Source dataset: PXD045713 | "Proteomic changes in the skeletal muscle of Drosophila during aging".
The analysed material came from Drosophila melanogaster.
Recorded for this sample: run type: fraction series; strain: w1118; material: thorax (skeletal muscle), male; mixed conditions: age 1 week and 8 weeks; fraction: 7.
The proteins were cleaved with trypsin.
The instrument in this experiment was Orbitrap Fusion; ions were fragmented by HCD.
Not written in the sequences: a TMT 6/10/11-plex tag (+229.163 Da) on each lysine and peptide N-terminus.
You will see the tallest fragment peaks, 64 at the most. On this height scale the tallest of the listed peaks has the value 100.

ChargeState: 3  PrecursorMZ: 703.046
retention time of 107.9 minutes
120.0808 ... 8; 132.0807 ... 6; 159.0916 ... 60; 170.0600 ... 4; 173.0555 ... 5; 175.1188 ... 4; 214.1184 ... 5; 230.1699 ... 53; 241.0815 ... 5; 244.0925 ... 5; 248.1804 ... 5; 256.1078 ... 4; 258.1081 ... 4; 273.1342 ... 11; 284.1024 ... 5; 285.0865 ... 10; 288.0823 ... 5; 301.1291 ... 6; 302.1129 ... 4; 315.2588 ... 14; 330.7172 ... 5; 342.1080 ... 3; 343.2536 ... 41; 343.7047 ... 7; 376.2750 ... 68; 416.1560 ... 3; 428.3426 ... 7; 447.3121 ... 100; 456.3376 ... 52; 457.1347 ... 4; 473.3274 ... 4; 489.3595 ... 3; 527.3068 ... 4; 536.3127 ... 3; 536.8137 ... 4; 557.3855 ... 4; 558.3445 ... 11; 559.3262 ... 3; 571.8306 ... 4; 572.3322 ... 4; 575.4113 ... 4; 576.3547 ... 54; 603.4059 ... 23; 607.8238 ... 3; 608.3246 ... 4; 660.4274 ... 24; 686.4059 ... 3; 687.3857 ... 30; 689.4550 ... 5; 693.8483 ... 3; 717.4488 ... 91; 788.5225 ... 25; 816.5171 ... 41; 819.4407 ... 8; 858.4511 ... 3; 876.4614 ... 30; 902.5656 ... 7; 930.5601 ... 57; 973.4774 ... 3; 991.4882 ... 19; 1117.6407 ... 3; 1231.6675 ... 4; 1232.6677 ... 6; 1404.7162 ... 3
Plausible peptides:
- LIFGGVNWDGDQEAK (prob. 99%)
Elemental formula: C90[13C]8H149N21[15N]2O28
Theoretical neutral mass: 2106.1151 Da
Matched intensity: 89%
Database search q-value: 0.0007
Peak identities:
  447.3121 y2+
  717.4488 b5+
  376.2750 y1+
  159.0916 immonium W
  930.5601 b7+
  576.3547 y3+
  230.1699 intact tag
  456.3376 b2+
  816.5171 b6+
  343.2536 b1+
  876.4614 y6+
  687.3857 y4-NH3+
  788.5225 a6+
  660.4274 b4+
  603.4059 b3+
  991.4882 y7+
  315.2588 a1+
  273.1342 internal NW-CO
  558.3445 y3-H2O+
  120.0808 immonium F
  819.4407 y5+
  343.7047 y4-H2O++
  428.3426 a2+
  902.5656 a7+
  301.1291 internal NW
  689.4550 a5+
  214.1184 internal VN
  173.0555 internal DG
  288.0823 internal DGD
  244.0925 internal DQ
  302.1129 internal WD
  575.4113 a3+
  1231.6675 b9+
  258.1081 internal QE
  973.4774 y7-H2O+
  416.1560 internal NWD
  686.4059 y4-H2O+
  858.4511 y6-H2O+
  559.3262 y3-NH3+